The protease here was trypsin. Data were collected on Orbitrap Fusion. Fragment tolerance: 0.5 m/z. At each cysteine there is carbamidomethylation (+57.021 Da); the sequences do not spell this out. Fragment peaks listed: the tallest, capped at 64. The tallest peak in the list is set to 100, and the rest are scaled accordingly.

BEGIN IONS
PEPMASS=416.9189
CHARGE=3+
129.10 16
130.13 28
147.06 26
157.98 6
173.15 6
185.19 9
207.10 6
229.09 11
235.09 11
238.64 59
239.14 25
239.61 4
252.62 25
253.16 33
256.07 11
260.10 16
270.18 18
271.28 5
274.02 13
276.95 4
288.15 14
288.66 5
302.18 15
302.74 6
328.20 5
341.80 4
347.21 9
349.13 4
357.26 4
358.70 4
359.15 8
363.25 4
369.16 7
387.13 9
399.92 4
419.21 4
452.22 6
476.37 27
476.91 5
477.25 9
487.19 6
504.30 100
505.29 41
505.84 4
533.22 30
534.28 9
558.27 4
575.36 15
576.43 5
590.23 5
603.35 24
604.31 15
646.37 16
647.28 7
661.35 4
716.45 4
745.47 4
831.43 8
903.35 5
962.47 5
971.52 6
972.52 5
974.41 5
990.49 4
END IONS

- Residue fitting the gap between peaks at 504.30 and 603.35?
  Delta = 99.05; match: valine (V) (residue mass 99.07).

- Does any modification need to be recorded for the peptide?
  No, none to report.

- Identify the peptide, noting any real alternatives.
  LRPHVIDASLK
How sure: very strong, 99%
Also possible: nothing close

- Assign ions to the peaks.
  147.06  y1 +K
260.10  y2 +L
347.21  y3 +S
533.22  y5 +DA
646.37  y6 +I
745.47  y7 +V
270.18  b2 +LR
504.30  b4 +PH
252.62  b4++
603.35  b5 +V
302.18  b5++
716.45  b6 +I
359.15  b6++
831.43  b7 +D
129.10  y1-H2O
962.47  y9-NH3
971.52  b9-H2O
505.29  b4 iso1
534.28  y5 iso1
647.28  y6 iso1

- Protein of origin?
  Adenylosuccinate synthetase (purA, Q10ZD0), residues 196 to 206.

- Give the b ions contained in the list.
  b2, b4, b5, b6 and b7.

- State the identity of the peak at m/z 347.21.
  m/z 347.21 is identified as y3, representing the last 3 residues (SLK), charge 1+.